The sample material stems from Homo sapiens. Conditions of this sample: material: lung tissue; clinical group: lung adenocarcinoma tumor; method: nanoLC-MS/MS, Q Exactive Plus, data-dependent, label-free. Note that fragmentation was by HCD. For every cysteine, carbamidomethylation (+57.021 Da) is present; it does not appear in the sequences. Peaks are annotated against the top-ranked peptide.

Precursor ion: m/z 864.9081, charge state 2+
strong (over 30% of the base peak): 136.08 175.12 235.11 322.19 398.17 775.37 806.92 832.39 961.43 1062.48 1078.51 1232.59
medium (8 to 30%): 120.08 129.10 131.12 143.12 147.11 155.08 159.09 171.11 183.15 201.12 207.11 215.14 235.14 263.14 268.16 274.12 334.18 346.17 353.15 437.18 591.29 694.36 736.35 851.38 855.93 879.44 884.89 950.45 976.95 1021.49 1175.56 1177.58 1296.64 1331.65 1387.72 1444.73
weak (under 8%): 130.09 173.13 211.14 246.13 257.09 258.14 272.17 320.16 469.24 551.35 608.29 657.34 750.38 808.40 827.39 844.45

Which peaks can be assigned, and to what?
175.12	y1
322.19	y2
591.29	y5
775.37	y7
832.39	y8
961.43	y9
1062.48	y10
1175.56	y11
1232.59	y12
1331.65	y13
235.11	b2
398.17	b3
750.38	b7-18
207.11	a2
143.12	internal GL-28
155.08	internal GP
171.11	internal GL
215.14	internal LT
235.14	internal YV-28
263.14	internal YV
320.16	internal YVG
334.18	internal AYV
120.08	Imm-F
136.08	Imm-Y

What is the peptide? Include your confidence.
YAYVGLTEGPSPGDFR
Certainty: good, 90%

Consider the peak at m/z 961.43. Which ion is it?
The signal at m/z 961.43 corresponds to y9, namely the last 9 residues (EGPSPGDFR), charge 1+.

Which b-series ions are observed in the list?
b2 and b3.

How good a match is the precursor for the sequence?
A theoretical m/z of 864.9150 puts the error at -8.0 ppm.

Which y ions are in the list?
y1, y2, y5, y7, y8, y9, y10, y11, y12 and y13.